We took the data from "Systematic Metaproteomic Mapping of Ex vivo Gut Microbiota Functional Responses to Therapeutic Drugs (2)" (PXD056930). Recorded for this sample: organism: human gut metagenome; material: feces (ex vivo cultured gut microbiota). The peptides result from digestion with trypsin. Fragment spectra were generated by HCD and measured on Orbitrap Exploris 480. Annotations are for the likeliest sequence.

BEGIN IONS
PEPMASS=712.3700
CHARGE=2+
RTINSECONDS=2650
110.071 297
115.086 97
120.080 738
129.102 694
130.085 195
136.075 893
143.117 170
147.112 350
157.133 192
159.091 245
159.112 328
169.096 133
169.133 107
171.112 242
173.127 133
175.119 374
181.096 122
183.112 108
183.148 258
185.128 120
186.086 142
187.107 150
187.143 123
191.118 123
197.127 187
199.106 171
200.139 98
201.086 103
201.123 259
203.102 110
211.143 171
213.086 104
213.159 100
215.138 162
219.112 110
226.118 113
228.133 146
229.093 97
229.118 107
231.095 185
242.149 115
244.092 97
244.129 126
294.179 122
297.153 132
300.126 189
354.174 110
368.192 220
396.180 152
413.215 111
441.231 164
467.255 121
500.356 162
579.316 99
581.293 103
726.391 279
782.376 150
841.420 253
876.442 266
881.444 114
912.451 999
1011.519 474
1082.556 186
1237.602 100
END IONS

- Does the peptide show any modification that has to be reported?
  None.

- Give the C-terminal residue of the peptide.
  Residue: arginine (R).

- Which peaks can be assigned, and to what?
  175.119: y1
579.316: y5
726.391: y6
841.420: y7
912.451: y8
1011.519: y9
1082.556: y10
171.112: b2
228.133: b3
413.215: b5
396.180: b5-NH3
143.117: a2
200.139: a3
229.093: int GGN
242.149: int AVA
300.126: int GGNA
120.080: immonium F

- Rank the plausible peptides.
  LGGNAVADFTVFGR
Match probability: 99%

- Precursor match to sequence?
  A theoretical m/z of 712.3701 puts the error at -0.1 ppm.

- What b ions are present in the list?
  b2, b3 and b5.

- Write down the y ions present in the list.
  y1, y5, y6, y7, y8, y9 and y10.